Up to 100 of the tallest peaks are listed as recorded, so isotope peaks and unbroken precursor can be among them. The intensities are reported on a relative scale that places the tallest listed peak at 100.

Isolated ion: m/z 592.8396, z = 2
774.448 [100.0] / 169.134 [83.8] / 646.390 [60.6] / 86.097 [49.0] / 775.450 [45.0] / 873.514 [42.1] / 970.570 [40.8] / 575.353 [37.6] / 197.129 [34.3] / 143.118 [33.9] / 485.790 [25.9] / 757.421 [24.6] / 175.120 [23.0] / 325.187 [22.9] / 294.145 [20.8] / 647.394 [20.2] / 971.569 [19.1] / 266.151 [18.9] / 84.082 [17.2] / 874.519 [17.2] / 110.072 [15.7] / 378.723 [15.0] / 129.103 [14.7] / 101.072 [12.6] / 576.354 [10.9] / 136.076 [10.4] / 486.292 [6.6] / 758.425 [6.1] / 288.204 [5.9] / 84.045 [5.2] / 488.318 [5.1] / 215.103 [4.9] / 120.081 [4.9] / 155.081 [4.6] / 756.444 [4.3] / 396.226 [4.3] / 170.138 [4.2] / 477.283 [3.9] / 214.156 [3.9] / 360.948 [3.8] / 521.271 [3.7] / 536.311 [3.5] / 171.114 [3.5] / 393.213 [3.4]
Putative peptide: (ac)-ATPVQASTVIR, 99%
Modified residues: acetylation on the N-terminus
Molecular formula: C51H89N15O17
Calculated mass: 1183.6561 Da
Mass error: +7.2 ppm
Explained intensity: 85%
Backbone bonds with an ion: 9 of 10
Protein: Major vault protein beta (mvpB, P54659)
Residues: 2-12
Organism: Dictyostelium discoideum
Precursor neutral mass: 1183.665 Da
What each peak is: 84.045 immonium Q-NH3, 86.097 immonium L/I, 101.072 immonium Q, 169.134 int PV-CO, 170.138 int PV-CO M+1, 175.120 y1, 197.129 int PV, 215.103 b2, 288.204 y2, 294.145 b3-H2O, 325.187 int PVQ, 378.723 y7-H2O 2+, 393.213 b4-H2O, 396.226 int PVQA, 485.790 y9 2+, 486.292 y9 2+ M+1, 488.318 y4, 521.271 b5-H2O, 536.311 y10 2+, 575.353 y5, 576.354 y5 M+1, 646.390 y6, 647.394 y6 M+1, 756.444 y7-H2O, 757.421 y7-NH3, 758.425 y7-NH3 M+1, 774.448 y7, 775.450 y7 M+1, 873.514 y8, 874.519 y8 M+1, 970.570 y9, 971.569 y9 M+1

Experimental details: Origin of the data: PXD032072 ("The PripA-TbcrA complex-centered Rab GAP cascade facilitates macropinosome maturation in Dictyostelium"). The sample derives from Dictyostelium discoideum. Digestion of the proteins employed trypsin. Fragment spectra were generated by HCD and measured on Q Exactive.